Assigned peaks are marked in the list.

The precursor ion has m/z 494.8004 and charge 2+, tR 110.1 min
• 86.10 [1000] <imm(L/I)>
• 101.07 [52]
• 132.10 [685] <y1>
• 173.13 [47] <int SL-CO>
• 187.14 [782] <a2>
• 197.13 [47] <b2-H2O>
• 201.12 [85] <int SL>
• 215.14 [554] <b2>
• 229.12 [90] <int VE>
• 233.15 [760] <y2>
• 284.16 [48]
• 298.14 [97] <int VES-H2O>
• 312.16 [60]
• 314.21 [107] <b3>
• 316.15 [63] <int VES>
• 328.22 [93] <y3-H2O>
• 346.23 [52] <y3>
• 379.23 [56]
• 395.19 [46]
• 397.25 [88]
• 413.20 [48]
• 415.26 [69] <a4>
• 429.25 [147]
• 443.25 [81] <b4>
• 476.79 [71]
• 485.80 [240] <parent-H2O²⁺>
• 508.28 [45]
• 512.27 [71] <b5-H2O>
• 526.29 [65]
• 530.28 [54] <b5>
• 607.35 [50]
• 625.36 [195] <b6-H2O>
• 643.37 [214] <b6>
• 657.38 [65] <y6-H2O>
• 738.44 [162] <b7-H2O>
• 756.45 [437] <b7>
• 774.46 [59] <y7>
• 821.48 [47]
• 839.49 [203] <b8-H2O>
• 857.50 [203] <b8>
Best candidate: TLVESLLTI (prob. 0.99)
PTMs: none; Chemical formula: C45H81N9O15; Calculated mass: 987.5852 Da; Error: +1.0 ppm; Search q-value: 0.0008; From protein: Protein-associating with the carboxyl-terminal domain of ezrin (SCYL3, Q8IZE3); Protein positions: 196-204; Protein's organism: Homo sapiens; Order not shown by the fragments: T1-L2

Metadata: The sample derives from Homo sapiens. Data were acquired on peptides that had not been treated with a protease. Acquisition details: instrument Orbitrap Fusion, fragmentation HCD.